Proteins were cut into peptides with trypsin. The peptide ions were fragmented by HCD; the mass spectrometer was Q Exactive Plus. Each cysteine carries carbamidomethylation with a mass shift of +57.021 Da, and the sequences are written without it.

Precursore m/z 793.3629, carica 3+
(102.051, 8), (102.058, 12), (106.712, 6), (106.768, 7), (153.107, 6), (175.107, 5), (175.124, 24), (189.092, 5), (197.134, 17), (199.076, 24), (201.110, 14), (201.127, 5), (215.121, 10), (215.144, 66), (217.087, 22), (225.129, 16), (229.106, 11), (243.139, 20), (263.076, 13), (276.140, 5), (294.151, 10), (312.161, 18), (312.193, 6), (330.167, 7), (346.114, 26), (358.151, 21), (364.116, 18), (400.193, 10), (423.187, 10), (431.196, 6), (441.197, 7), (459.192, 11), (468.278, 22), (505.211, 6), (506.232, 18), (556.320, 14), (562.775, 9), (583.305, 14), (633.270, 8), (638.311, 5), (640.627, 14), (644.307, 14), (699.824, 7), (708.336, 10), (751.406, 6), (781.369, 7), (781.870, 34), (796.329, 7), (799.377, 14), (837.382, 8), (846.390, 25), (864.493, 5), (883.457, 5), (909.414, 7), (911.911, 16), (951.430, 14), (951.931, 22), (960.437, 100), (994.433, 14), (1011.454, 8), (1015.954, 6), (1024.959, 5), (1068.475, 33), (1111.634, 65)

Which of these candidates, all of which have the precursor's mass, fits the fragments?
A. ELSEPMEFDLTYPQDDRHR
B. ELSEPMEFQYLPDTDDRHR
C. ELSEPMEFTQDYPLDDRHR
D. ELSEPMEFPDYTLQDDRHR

B. The matched b and y ions number 10 for A, 16 for B, 10 for C and 10 for D.

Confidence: secure
Fragment ions:
- y15 2+, 960.437
- y12 2+, 781.870
- y17 2+, 1068.475
- y13 2+, 846.390
- y3, 468.278
- y15-NH3 2+, 951.931
- y8 2+, 506.232
- y14 2+, 911.911
- y6, 799.377
- y15-H2O 2+, 951.430
- y8-NH3, 994.433
- y10 2+, 644.307
- y4, 583.305
- y6 2+, 400.193
- y11 2+, 708.336
- y9 2+, 562.775
- y8, 1011.454
- PMEFQ internal, 633.270
- y13-H2O 2+, 837.382
- y6-H2O, 781.369
- y11-NH3 2+, 699.824
- b4-H2O, 441.197
- PMEFQY internal, 796.329
- b3, 330.167
- PMEF internal, 505.211
- y16-H2O 2+, 1015.954
- y16 2+, 1024.959